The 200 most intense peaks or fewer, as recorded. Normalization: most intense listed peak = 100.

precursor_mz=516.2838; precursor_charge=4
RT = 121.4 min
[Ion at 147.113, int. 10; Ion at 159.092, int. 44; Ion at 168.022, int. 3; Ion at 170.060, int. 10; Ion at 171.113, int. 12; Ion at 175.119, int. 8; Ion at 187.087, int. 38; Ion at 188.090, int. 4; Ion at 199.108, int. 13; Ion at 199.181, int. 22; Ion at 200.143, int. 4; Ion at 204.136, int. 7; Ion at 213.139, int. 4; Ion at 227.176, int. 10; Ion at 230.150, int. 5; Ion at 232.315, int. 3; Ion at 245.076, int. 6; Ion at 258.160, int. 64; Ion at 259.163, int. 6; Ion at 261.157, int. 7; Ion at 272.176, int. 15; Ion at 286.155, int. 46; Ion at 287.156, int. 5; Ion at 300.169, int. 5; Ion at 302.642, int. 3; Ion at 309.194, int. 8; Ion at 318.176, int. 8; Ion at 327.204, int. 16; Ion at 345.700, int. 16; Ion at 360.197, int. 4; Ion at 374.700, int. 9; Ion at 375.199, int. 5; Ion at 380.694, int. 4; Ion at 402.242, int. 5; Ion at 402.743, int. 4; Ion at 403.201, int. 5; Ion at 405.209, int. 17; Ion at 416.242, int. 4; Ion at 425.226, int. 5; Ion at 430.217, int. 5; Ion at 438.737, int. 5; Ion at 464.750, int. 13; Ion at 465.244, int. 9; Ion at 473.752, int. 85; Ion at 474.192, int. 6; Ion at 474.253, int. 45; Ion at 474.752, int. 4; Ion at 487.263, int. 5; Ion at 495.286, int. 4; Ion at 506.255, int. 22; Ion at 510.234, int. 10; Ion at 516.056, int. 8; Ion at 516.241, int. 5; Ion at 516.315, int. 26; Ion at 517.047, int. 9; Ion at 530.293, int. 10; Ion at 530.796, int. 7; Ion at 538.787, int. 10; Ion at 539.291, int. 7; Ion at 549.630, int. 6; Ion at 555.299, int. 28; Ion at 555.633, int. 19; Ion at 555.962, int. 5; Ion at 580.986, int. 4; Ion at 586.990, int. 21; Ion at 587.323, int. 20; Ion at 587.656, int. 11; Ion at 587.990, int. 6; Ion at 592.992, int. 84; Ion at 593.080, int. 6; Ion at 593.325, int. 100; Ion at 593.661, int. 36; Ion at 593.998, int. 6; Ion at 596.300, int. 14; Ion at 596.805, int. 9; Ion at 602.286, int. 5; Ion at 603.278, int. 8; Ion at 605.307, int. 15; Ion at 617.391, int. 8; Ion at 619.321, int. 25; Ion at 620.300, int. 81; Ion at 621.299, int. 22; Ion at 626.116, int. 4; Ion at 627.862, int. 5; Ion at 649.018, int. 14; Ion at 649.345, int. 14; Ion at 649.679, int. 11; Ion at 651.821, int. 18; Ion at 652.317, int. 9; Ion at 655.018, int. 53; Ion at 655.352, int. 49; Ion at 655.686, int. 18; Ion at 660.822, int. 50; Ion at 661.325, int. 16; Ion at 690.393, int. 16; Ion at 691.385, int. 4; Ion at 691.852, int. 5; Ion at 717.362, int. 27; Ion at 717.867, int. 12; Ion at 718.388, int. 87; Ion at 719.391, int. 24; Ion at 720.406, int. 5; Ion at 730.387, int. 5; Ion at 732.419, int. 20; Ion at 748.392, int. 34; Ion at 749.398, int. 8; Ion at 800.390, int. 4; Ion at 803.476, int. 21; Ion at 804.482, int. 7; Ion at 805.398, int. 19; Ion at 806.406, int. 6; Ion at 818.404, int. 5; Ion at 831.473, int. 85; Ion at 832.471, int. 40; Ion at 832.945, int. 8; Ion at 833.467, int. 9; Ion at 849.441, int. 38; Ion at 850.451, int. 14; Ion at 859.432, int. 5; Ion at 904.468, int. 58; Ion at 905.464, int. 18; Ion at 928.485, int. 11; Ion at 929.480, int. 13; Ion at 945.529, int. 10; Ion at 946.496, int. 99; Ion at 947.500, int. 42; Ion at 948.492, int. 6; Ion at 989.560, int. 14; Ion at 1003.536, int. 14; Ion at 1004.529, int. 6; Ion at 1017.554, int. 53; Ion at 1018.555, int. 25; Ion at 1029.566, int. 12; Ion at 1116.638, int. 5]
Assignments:
147.113  y1
204.136  y2
261.157  y3
318.176  y4
405.209  y5
506.255  y6
620.300  y7
748.392  y8
374.700  y8^2
849.441  y9
425.226  y9^2
946.496  y10
473.752  y10^2
530.293  y11^2
555.299  y16^3
592.992  y17^3
655.018  y18^3
286.155  b2
904.468  b7
1003.536  b8
300.169  y4-18
602.286  y7-18
603.278  y7-17
730.387  y8-18
928.485  y10-18
464.750  y10-18^2
258.160  a2
171.113  PT-28 internal
199.108  PT internal
230.150  TK internal
309.194  PTK-18 internal
327.204  PTK internal
159.092  imm(W)
259.163  a2 13C
287.156  b2 13C
375.199  y8^2 13C
474.253  y10^2 13C
474.752  y10^2 13C2
530.796  y11^2 13C
555.633  y16^3 13C
593.325  y17^3 13C
593.661  y17^3 13C2
593.998  y17^3 13C3
621.299  y7 13C
655.352  y18^3 13C
655.686  y18^3 13C2
749.398  y8 13C
850.451  y9 13C
905.464  b7 13C
929.480  y10-18 13C
947.500  y10 13C
Proposed peptide: VWIYRGEVLPTKNTSGGGK (almost certain)
Modifications: none; Error: +2.6 ppm; Intensity explained: 55%; Bond coverage: 15 of 18; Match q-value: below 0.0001; Measured neutral mass: 2061.106 Da

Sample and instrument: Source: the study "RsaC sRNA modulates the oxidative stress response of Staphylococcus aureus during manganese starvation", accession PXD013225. The analysed material came from Staphylococcus aureus. Conditions of this sample: material: cytoplasmic proteins; method: label-free nanoLC-MS/MS. The digest was prepared with trypsin.